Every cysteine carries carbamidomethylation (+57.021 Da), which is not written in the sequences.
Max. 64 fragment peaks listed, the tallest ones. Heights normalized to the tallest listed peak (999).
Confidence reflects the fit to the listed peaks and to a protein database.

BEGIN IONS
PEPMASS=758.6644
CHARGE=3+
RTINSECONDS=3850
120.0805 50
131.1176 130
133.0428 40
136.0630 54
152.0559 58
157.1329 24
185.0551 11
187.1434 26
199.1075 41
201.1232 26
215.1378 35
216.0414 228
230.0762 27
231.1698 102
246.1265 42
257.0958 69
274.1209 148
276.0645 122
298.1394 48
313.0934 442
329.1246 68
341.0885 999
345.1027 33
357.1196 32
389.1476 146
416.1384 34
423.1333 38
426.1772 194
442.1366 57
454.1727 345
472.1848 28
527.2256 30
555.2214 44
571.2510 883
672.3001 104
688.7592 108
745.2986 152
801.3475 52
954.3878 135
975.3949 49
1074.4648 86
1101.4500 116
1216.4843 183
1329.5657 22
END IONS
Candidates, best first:
#1 LCDFGSASHVADNDITPY[Phospho]LV: 0.90
Modifications: phosphorylation on Y18 | Theoretical neutral mass: 2272.9712 Da | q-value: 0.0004 | Source protein: Serine/threonine-protein kinase PRP4 homolog (PRP4K, Q13523) | Species: Homo sapiens | Precursor neutral mass: 2272.971 Da
Peaks accounted for: 231.17 -> y2+ +LV | 571.25 -> y4+ +PY[Phospho] | 672.30 -> y5+ +T | 274.12 -> b2+ +LC | 389.15 -> b3+ +D | 975.39 -> b9+ | 1074.46 -> b10+ +V | 745.30 -> b14++ | 246.13 -> a2+ | 345.10 -> internal DND | 416.14 -> internal ADND | 423.13 -> internal CDF | 442.14 -> internal TPY[Phospho] | 454.17 -> internal PY[Phospho]L | 555.22 -> internal ITPY[Phospho] | 120.08 -> immonium F | 133.04 -> immonium C(cam) | 216.04 -> immonium Y(ph)

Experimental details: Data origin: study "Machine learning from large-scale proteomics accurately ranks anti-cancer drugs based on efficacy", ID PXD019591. Taxon: Homo sapiens. Recorded for this sample: material: cancer cell line. Protease used: trypsin. MS used: Q Exactive Plus.